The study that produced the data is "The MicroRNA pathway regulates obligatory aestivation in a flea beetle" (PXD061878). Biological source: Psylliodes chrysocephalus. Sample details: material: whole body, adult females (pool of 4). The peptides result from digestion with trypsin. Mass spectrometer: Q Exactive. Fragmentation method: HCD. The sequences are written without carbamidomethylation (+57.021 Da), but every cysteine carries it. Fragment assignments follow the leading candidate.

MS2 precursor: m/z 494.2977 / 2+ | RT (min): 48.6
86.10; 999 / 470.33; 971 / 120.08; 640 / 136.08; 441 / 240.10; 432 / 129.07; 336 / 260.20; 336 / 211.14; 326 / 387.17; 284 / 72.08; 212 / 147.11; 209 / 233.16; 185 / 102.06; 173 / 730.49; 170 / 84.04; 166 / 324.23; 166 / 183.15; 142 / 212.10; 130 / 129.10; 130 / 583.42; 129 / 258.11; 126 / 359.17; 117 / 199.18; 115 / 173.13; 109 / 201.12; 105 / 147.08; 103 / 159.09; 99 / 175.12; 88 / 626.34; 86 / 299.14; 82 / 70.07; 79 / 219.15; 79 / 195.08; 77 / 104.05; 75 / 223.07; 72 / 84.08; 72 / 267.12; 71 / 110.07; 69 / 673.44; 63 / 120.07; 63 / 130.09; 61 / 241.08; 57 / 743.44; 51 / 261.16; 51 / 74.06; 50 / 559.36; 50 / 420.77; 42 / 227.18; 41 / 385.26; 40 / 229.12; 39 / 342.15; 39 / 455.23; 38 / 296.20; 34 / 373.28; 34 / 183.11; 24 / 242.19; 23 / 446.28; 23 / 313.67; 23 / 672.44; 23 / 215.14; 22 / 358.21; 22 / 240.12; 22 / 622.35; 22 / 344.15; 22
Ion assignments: 147.11: y1; 260.20: y2; 373.28: y3; 470.33: y4; 583.42: y5; 730.49: y6; 258.11: b2; 129.10: y1-H2O; 130.09: y1-NH3; 242.19: y2-H2O; 240.10: b2-H2O; 241.08: b2-NH3; 387.17: b3-H2O; 102.06: a1; 183.15: int IP-CO; 199.18: int II-CO; 211.14: int IP; 227.18: int II; 233.16: int FI-CO; 261.16: int FI; 324.23: int IPI; 358.21: int FIP; 70.07: Imm-P; 84.04: Imm-E-H2O; 84.08: Imm-K-NH3; 86.10: Imm-L/I; 120.08: Imm-F
Possible sequences:
1. EQFIPIIK (secure, 99%)
Mods: none
Elemental formula: C48H78N10O12
Precursor error: +0.8 ppm
Bond coverage: 6 of 7
Taxon: Psylliodes chrysocephalus
Order not shown by the fragments: E1-Q2